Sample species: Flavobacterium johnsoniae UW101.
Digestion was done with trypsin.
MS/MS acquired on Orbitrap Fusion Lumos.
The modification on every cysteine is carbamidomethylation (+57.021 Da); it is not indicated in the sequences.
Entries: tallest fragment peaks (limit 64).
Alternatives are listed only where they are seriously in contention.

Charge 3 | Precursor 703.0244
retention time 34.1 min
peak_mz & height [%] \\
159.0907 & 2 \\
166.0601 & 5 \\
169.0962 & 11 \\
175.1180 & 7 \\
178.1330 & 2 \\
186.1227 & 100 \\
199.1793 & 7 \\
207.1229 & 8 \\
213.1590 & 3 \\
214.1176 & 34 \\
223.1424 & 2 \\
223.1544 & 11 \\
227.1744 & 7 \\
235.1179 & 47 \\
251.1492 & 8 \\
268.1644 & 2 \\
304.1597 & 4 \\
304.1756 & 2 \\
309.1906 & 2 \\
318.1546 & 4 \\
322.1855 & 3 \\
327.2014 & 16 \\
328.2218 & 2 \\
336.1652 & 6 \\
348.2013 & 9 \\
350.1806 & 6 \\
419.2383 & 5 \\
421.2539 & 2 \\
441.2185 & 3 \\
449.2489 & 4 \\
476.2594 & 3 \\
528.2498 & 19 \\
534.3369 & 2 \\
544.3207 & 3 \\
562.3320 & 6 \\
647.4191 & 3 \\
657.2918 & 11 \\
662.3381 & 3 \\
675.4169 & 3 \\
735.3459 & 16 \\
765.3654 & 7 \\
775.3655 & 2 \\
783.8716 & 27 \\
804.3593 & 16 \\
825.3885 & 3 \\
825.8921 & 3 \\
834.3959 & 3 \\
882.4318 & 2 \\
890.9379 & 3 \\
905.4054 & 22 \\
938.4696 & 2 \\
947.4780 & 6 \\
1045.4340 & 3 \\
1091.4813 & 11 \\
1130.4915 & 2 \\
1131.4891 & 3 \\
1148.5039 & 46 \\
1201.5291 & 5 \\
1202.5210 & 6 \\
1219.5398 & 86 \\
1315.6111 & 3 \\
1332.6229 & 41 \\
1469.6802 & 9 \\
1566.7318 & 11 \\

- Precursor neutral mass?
  A neutral mass of 2106.051 Da follows from (m/z − 1.00728) × 3.

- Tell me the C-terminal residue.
  Arginine, symbol R.

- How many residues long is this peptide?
  A total of 18 residues.

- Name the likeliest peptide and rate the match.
  NVLLTPHIAGWTFESHER
Conf.: high
Could also be: -

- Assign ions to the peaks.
  159.0907 W immonium, 175.1180 y1, 186.1227 a2, 199.1793 int. LL-CO, 207.1229 int. PH-CO, 213.1590 int. VL, 214.1176 b2, 223.1544 int. HI-CO, 227.1744 int. LL, 235.1179 int. PH, 251.1492 int. HI, 304.1597 y2, 309.1906 b3-H2O, 318.1546 int. TPH-H2O, 322.1855 int. HIA, 327.2014 b3, 328.2218 int. LLT, 336.1652 int. TPH, 348.2013 int. PHI, 419.2383 int. PHIA, 441.2185 y3, 449.2489 int. LTPH, 476.2594 int. PHIAG, 528.2498 y4, 657.2918 y5, 662.3381 int. PHIAGW, 735.3459 y12²⁺, 775.3655 y13-NH3²⁺, 783.8716 y13²⁺, 804.3593 y6, 825.3885 y14-H2O²⁺, 825.8921 y14-H2O²⁺+i, 834.3959 y14²⁺, 882.4318 y15-NH3²⁺, 890.9379 y15²⁺, 905.4054 y7, 938.4696 y16-H2O²⁺, 947.4780 y16²⁺, 1091.4813 y8, 1130.4915 y9-H2O, 1131.4891 y9-NH3, 1148.5039 y9, 1201.5291 y10-H2O, 1202.5210 y10-NH3, 1219.5398 y10, 1315.6111 y11-NH3, 1332.6229 y11, 1469.6802 y12, 1566.7318 y13

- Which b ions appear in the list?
  b2 and b3.